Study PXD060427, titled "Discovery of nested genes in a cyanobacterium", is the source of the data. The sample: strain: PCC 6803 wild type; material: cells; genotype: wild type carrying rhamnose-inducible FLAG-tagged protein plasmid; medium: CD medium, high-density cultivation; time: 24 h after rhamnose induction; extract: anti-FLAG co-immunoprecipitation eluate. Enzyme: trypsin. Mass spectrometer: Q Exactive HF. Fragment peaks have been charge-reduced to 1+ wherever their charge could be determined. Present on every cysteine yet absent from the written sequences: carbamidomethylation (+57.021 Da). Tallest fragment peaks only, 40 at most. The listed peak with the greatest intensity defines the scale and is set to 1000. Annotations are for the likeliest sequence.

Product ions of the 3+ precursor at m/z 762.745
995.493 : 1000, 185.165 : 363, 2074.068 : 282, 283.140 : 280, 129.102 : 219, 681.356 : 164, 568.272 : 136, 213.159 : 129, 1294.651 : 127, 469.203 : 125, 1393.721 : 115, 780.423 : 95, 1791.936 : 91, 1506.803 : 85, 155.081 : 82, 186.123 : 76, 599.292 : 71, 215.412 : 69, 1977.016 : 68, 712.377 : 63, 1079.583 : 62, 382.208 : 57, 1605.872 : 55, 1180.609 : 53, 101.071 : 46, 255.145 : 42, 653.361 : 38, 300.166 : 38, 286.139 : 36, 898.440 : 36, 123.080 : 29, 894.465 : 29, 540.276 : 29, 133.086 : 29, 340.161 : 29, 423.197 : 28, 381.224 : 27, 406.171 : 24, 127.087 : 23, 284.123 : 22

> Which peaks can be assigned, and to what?
101.071 [imm. Q] | 127.087 [int. PG-CO] | 155.081 [int. PG] | 185.165 [a2] | 186.123 [int. GK] | 213.159 [b2] | 283.140 [int. PGQ] | 284.123 [int. PGE] | 286.139 [int. GEV] | 300.166 [int. NGK] | 340.161 [int. PGQG] | 382.208 [int. VPGQ] | 469.203 [int. PGQGE] | 568.272 [int. PGQGEV] | 599.292 [y4] | 653.361 [a7] | 681.356 [b7] | 712.377 [y5] | 780.423 [b8] | 898.440 [y7] | 995.493 [y8] | 1180.609 [y10] | 1294.651 [y11] | 1393.721 [y12] | 1506.803 [y13] | 1605.872 [y14] | 1791.936 [y16] | 1977.016 [y18] | 2074.068 [y19]

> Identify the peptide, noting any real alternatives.
LVPGQGEVIVNGKPGEIYFNR 0.99

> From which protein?
Small ribosomal subunit protein uS9 (rpsI, P73293), residues 27 to 47.